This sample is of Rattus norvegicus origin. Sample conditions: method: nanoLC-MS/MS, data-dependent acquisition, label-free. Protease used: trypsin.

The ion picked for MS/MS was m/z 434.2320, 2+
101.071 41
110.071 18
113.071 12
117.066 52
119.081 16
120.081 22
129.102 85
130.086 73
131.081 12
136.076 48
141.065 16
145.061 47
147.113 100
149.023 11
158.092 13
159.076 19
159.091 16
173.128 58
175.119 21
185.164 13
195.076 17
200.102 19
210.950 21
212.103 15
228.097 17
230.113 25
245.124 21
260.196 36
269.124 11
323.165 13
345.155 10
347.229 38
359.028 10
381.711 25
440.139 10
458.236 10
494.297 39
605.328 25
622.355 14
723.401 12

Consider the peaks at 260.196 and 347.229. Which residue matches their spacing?
The spacing of 87.033 matches serine (S), whose residue mass is 87.032.

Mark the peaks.
101.071 = Q immonium; 117.066 = a2; 120.081 = F immonium; 129.102 = y1-H2O; 130.086 = y1-NH3; 131.081 = internal-GT-CO; 141.065 = internal-GT-H2O; 145.061 = b2; 147.113 = y1; 159.076 = internal-GT; 212.103 = internal-TQ-H2O; 228.097 = b3-H2O; 230.113 = internal-TQ; 260.196 = y2; 347.229 = y3; 381.711 = y7-H2O++; 494.297 = y4; 605.328 = y5-NH3; 622.355 = y5; 723.401 = y6

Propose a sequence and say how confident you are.
1. SGTQFSLK (99%)

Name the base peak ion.
m/z: 147.113 | Ion: y1 | Description: the last residue (K), charge 1+

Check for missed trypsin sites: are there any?
None were missed.